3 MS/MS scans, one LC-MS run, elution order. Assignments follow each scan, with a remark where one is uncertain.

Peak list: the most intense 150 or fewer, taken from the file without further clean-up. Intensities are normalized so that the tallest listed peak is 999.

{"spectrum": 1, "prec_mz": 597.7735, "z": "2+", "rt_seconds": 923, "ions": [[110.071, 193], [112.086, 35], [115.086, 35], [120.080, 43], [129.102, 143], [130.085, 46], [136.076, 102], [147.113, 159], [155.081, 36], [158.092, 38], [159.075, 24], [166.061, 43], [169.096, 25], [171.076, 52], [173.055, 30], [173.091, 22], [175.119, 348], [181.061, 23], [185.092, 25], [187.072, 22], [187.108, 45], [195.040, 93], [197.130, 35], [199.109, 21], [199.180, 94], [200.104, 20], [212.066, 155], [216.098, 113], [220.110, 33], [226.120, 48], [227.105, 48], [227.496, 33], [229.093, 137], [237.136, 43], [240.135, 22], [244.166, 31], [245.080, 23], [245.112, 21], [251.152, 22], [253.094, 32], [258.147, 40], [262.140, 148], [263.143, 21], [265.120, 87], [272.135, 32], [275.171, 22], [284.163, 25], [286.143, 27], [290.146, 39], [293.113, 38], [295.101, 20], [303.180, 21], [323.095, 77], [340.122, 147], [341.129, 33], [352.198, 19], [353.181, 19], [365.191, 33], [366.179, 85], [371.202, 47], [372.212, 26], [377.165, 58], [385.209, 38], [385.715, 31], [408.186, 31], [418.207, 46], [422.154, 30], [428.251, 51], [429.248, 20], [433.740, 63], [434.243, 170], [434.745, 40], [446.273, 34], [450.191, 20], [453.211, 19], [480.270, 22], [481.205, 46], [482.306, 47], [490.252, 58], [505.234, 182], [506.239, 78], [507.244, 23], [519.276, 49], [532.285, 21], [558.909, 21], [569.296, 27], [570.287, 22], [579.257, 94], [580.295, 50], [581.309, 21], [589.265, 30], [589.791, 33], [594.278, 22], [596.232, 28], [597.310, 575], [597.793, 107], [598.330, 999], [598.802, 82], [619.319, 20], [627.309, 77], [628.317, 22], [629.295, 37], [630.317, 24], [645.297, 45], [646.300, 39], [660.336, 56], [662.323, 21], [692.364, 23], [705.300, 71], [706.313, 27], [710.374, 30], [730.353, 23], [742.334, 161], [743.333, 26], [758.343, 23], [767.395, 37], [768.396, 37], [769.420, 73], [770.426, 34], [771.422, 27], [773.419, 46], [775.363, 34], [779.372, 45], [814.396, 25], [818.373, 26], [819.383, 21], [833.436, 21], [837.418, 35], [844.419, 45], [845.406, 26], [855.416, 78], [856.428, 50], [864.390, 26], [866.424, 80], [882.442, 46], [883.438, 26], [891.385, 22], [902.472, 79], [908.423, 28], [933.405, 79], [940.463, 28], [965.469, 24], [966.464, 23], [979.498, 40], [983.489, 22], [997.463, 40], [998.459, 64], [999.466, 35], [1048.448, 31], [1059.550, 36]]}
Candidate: N[-17.0265]NQIDHIDDK (confidence 35%); else NN[-17.0265]QIDHIDDK (confidence 35%)
What each peak is, taking the likeliest candidate: 110.071 -> immonium H | 129.102 -> y1-H2O | 130.085 -> y1-NH3 | 147.113 -> y1 | 195.040 -> b2-NH3 | 212.066 -> b2 | 245.112 -> y2-NH3 | 262.140 -> y2 | 263.143 -> y2 M+1 | 323.095 -> b3-NH3 | 340.122 -> b3 | 366.179 -> internal-IDH | 377.165 -> y3 | 453.211 -> b4 | 481.205 -> internal-DHID | 490.252 -> y4 | 589.265 -> p-NH3^2 | 627.309 -> y5 | 628.317 -> y5 M+1 | 705.300 -> b6 | 742.334 -> y6 | 743.333 -> y6 M+1 | 818.373 -> b7 | 819.383 -> b7 M+1 | 837.418 -> y7-H2O | 855.416 -> y7 | 933.405 -> b8 | 965.469 -> y8-H2O | 966.464 -> y8-H2O M+1 | 983.489 -> y8 | 1048.448 -> b9

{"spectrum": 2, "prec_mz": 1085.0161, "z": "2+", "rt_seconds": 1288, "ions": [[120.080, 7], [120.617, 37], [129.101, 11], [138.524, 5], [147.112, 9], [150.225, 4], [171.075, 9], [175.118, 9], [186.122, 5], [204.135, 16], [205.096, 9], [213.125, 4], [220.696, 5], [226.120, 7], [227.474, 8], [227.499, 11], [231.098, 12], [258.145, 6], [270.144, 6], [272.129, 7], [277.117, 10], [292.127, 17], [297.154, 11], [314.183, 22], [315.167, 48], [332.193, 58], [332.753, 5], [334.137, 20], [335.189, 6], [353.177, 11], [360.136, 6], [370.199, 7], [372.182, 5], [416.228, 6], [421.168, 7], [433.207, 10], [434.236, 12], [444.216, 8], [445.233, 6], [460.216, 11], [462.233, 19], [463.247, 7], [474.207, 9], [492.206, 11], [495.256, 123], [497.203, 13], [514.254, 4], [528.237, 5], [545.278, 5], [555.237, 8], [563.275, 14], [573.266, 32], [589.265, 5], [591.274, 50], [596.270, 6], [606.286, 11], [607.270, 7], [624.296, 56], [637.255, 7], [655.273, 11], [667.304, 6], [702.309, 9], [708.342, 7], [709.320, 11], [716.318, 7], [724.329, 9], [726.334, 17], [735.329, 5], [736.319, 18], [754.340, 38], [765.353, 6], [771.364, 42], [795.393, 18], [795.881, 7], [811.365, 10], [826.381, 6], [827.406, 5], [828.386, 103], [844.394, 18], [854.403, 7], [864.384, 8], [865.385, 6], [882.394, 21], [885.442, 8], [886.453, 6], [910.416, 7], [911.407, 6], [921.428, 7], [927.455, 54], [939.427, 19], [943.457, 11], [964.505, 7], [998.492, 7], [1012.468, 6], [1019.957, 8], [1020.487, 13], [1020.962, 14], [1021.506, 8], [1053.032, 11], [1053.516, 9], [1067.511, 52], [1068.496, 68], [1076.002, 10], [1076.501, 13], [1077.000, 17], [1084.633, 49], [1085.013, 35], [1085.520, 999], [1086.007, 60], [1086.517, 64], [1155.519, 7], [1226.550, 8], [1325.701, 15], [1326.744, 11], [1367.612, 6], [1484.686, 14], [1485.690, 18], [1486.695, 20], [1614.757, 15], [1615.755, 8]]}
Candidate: TEELNKEVASN[+0.9840]TEM[+15.9949]IQTSK (confidence 50%)
What each peak is: 129.101 -> y1-H2O | 147.112 -> y1 | 231.098 -> b2 | 335.189 -> y3 | 360.136 -> b3 | 445.233 -> y4-H2O | 463.247 -> y4 | 826.381 -> b7-H2O | 844.394 -> b7 | 943.457 -> b8 | 1068.496 -> y9 | 1076.002 -> p-H2O^2 | 1076.501 -> p-H2O^2 M+1 | 1077.000 -> p-H2O^2 M+2 | 1085.013 -> p^2 | 1155.519 -> y10 | 1226.550 -> y11

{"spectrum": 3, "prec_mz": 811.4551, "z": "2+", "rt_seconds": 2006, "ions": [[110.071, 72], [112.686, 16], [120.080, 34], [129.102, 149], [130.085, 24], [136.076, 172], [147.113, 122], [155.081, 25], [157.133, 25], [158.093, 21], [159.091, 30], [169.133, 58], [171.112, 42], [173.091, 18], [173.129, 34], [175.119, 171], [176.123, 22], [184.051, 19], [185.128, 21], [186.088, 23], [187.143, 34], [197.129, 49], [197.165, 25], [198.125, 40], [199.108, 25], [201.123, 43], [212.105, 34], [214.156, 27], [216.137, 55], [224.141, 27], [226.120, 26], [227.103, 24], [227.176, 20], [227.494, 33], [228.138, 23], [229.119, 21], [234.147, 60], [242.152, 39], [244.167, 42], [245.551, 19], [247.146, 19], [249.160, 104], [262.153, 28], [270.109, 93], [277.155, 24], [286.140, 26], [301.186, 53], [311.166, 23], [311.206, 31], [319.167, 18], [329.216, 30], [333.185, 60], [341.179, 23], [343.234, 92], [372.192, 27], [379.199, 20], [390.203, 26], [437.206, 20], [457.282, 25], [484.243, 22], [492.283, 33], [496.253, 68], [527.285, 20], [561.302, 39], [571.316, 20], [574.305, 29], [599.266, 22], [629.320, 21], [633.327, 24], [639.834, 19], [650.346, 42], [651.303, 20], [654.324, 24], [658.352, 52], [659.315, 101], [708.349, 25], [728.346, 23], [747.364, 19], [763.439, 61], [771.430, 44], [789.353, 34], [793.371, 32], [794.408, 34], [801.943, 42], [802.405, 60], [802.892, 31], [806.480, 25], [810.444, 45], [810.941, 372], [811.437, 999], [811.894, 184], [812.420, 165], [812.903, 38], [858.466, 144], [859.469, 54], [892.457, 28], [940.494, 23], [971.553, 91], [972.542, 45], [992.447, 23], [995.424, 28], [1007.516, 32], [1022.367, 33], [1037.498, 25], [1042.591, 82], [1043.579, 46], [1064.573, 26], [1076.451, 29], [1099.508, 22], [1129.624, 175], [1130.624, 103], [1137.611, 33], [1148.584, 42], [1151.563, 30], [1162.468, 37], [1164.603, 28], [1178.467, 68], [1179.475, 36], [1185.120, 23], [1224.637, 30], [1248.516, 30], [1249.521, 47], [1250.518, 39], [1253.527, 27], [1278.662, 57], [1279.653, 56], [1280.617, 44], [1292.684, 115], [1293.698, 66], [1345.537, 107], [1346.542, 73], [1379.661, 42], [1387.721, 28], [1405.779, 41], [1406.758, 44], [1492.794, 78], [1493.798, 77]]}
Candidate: KSLYSAISLSNNPVK picked at isotope +1 (confidence 99%)
Mods: none | Theoretical neutral mass: 1619.8883 Da | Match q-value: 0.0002
What each peak is: 129.102 -> y1-H2O | 130.085 -> y1-NH3 | 136.076 -> immonium Y | 147.113 -> y1 | 198.125 -> b2-H2O | 199.108 -> b2-NH3 | 216.137 -> b2 | 311.206 -> b3-H2O | 329.216 -> b3 | 343.234 -> y3 | 457.282 -> y4 | 492.283 -> b4 | 561.302 -> b5-H2O | 571.316 -> y5 | 574.305 -> b11-NH3^2 | 633.327 -> b6-NH3 | 639.834 -> b12^2 | 650.346 -> b6 | 658.352 -> y6 | 763.439 -> b7 | 771.430 -> y7 | 801.943 -> p-H2O^2 | 858.466 -> y8 | 859.469 -> y8 M+1 | 971.553 -> y9 | 1042.591 -> y10 | 1129.624 -> y11 | 1130.624 -> y11 M+1 | 1278.662 -> b12 | 1292.684 -> y12 | 1293.698 -> y12 M+1 | 1405.779 -> y13 | 1492.794 -> y14 | 1493.798 -> y14 M+1

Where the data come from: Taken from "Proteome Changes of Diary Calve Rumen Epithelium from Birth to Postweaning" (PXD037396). The sample was taken from Bos taurus. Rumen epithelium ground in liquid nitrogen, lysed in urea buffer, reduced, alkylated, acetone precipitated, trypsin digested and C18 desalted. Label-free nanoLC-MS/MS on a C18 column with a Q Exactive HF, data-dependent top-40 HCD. Sample conditions: strain: Holstein; material: rumen epithelium. Digested with trypsin. Spectra were acquired by HCD fragmentation; the instrument was Q Exactive HF.